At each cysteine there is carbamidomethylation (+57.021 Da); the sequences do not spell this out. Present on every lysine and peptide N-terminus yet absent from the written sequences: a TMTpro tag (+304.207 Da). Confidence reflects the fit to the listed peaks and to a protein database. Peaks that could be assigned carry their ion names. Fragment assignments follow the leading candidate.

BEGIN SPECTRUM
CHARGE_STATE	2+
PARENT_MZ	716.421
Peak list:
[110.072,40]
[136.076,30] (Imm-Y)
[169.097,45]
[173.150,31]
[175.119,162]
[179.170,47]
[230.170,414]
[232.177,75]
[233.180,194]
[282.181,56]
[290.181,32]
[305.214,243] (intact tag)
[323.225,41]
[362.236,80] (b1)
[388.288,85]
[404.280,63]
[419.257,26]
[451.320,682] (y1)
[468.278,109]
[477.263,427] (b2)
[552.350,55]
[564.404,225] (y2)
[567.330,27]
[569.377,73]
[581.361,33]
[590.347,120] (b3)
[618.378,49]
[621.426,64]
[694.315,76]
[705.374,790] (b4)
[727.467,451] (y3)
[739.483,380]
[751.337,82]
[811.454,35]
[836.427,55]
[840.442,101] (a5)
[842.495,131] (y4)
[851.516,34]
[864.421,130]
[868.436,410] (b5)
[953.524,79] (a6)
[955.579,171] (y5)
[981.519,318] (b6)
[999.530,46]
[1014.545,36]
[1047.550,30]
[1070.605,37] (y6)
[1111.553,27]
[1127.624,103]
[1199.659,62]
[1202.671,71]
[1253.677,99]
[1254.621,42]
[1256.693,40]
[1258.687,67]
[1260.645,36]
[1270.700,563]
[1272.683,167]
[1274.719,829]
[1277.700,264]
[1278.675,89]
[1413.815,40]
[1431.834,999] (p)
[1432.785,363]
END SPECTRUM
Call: GDLDYLK
How sure: 99%
Other contenders: none in contention
Backbone bonds with an ion: 6 of 6
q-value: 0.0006
Precursor neutral mass: 1430.827 Da
Residues the ladder does not order: none

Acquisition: Organism: Python bivittatus. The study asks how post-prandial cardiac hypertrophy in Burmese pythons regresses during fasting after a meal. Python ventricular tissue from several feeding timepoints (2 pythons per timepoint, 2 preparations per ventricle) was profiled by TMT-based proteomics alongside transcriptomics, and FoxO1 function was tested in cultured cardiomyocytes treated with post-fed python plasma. The sample: material: heart ventricle tissue; mixed: pooled feeding timepoints (TMT multiplex). The peptides result from digestion with trypsin. Tandem mass spectra were obtained on Q Exactive HF-X. These are deconvoluted peaks, so an ion of higher charge, the precursor included, can appear at its 1+ m/z.